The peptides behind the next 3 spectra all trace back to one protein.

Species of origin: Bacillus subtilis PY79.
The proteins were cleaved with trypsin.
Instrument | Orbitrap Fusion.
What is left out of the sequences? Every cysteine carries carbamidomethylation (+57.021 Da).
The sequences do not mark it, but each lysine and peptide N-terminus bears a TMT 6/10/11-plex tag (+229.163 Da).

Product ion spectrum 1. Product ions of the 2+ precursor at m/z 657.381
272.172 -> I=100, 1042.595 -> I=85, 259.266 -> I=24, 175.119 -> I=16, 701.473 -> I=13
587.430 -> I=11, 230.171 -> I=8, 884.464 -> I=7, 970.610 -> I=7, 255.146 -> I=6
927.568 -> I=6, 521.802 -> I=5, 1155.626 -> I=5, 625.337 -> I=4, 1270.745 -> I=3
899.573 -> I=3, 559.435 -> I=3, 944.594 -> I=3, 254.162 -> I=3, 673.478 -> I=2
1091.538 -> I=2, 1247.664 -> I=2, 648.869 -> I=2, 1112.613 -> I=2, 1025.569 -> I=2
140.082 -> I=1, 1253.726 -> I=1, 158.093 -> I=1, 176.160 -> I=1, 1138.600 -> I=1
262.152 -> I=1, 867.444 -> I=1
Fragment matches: y1 (175.119); y2 (272.172); b1 (587.430); b2 (701.473); b4 (927.568); b5 (1042.595); b5²⁺ (521.802); y1-NH3 (158.093); y2-H2O (254.162); y2-NH3 (255.146); b5-NH3 (1025.569); a1 (559.435); a2 (673.478); a4 (899.573); precursor-NH3²⁺ (648.869); intact tag (230.171)
Proposed peptide: KNPEDPR
Confidence: 99%
Other candidates: -

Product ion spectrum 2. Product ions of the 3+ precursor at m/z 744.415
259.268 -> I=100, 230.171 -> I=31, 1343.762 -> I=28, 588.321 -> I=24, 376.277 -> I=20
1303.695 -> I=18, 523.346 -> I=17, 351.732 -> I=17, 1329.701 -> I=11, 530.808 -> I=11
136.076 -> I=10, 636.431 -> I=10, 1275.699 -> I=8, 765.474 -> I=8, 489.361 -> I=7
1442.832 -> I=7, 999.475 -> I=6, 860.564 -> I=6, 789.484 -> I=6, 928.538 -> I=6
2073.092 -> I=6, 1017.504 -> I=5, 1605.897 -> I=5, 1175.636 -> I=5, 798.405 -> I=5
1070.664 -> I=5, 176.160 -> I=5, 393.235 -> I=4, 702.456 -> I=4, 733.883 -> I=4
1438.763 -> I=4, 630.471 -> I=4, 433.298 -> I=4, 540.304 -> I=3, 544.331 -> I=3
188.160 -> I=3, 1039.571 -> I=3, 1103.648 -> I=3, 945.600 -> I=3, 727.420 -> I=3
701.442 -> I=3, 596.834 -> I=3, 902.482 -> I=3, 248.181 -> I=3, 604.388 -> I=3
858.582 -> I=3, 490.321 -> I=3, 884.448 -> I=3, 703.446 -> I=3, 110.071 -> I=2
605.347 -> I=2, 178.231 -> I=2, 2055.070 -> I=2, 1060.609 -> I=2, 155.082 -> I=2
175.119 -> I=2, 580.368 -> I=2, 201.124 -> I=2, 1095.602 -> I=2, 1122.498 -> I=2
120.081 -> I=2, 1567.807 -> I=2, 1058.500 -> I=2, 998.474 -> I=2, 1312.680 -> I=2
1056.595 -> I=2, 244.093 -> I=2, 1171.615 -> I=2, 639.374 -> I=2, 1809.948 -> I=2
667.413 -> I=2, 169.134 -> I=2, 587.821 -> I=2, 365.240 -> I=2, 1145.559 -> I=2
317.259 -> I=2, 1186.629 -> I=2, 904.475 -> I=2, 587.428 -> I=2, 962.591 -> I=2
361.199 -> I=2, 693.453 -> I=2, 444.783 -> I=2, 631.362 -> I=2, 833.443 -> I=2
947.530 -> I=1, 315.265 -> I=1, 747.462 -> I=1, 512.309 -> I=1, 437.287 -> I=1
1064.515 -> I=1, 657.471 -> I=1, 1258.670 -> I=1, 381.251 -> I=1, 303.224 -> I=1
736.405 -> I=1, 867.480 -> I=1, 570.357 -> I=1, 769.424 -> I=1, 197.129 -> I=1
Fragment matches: y1 (376.277); y2 (523.346); y3 (636.431); y4 (765.474); y5 (928.538); y6 (1056.595); y7 (1171.615); b1 (587.428); b2 (702.456); b2²⁺ (351.732); b3 (789.484); b4²⁺ (444.783); b6 (1060.609); b6²⁺ (530.808); b7 (1175.636); b7²⁺ (588.321); b8 (1303.695); b9²⁺ (733.883); b10²⁺ (798.405); y4-H2O (747.462); y6-NH3 (1039.571); a8 (1275.699); immonium F (120.081); immonium Y (136.076); intact tag (230.171)
Proposed peptide: KDSVGDDQYEIFK
Confidence: 90%
Other candidates: -

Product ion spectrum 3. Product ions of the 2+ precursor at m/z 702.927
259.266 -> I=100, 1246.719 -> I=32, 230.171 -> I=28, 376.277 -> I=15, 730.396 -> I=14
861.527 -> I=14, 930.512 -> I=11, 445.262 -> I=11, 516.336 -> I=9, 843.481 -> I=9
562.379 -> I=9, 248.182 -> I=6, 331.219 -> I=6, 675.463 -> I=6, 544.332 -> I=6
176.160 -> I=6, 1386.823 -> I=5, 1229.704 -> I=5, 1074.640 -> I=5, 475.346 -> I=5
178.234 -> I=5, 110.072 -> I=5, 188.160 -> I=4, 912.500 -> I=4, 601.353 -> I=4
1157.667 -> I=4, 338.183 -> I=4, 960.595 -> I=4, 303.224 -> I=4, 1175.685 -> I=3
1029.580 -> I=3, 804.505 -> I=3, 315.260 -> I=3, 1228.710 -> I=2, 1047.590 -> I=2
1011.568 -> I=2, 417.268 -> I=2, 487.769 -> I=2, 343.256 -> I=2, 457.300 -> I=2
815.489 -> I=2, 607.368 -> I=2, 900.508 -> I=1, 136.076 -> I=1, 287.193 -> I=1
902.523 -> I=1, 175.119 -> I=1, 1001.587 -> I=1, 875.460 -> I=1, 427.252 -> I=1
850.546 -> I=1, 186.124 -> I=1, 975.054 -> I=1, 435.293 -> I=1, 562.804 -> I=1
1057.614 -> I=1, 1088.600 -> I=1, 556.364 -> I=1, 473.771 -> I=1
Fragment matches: y1 (376.277); y2 (475.346); y3 (562.379); y4 (675.463); y5 (804.505); y6 (861.527); y7 (960.595); y8 (1074.640); b1 (331.219); b2 (445.262); b3 (544.332); b4 (601.353); b5 (730.396); b6 (843.481); b7 (930.512); b8 (1029.580); y8-NH3 (1057.614); b2-H2O (427.252); b7-H2O (912.500); b8-H2O (1011.568); a1 (303.224); a2 (417.268); a3 (516.336); a6 (815.489); a7 (902.523); a8 (1001.587); intact tag (230.171)
Proposed peptide: TNVGELSVK
Confidence: 99%
Other candidates: -

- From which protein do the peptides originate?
  Lysine--tRNA ligase (lysS, P37477).

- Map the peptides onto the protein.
  KDSVGDDQYEIFK (98-110), TNVGELSVK (127-135), KNPEDPR (398-404).

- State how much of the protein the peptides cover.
  The coverage comes to 29 of 499 residues, or 6%.